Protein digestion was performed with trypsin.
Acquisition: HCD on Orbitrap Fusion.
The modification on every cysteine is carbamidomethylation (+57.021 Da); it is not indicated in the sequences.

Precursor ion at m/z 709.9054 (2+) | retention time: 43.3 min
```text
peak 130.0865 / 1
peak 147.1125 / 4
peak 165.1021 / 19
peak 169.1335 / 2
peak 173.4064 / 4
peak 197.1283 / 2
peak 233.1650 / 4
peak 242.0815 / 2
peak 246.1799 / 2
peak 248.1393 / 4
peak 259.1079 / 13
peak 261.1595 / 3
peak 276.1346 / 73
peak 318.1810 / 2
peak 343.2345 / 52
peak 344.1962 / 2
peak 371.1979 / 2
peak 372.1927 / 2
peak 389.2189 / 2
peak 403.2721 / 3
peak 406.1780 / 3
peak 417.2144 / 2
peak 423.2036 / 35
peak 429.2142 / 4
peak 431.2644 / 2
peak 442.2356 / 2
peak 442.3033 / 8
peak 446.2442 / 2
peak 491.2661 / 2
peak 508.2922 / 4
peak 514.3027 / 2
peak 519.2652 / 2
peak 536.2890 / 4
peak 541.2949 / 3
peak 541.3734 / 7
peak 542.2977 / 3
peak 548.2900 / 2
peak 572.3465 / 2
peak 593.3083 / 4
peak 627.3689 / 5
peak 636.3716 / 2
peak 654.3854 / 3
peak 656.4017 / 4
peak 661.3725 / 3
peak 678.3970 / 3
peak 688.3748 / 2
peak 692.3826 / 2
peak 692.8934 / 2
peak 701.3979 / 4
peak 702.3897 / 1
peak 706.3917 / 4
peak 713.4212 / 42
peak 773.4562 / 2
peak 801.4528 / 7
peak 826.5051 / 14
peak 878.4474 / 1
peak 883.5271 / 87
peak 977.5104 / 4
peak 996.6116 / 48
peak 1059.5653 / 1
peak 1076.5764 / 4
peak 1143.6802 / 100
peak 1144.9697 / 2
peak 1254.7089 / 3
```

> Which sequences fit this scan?
FQFLGIGDVVPVK - 0.99

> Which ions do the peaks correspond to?
y11 = 1143.68; y9 = 883.53; b2 = 276.13; y3 = 343.23; y10 = 996.61; y7 = 713.42; b3 = 423.20; y8 = 826.51; b2-NH3 = 259.11; y4 = 442.30; y5 = 541.37; y12-H2O++ = 627.37; a2 = 248.14; y6 = 656.40; a4 = 508.29; b4 = 536.29; b10 = 1076.58; y1 = 147.11; b6 = 706.39; int(FL-CO) = 233.17; b9 = 977.51; precursor-NH3++ = 701.40; b5 = 593.31; int(FL) = 261.16; a6 = 678.40; b3-NH3 = 406.18; int(QFL) = 389.22; int(VP) = 197.13; y11++ = 572.35; int(VP-CO) = 169.13; b6-H2O = 688.37; y12++ = 636.37; b4-NH3 = 519.27; int(FLG) = 318.18; int(FLGI) = 431.26; y2 = 246.18; int(QFLG) = 446.24; y1-NH3 = 130.09; b8 = 878.45; b10-NH3 = 1059.57

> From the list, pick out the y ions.
y1, y2, y3, y4, y5, y6, y7, y8, y9, y10, y11 and y12.

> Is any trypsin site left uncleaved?
None present.

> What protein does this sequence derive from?
Phosphorylated carbohydrates phosphatase (FEAC_25140, A0A0D8FU21), residues 142 to 154.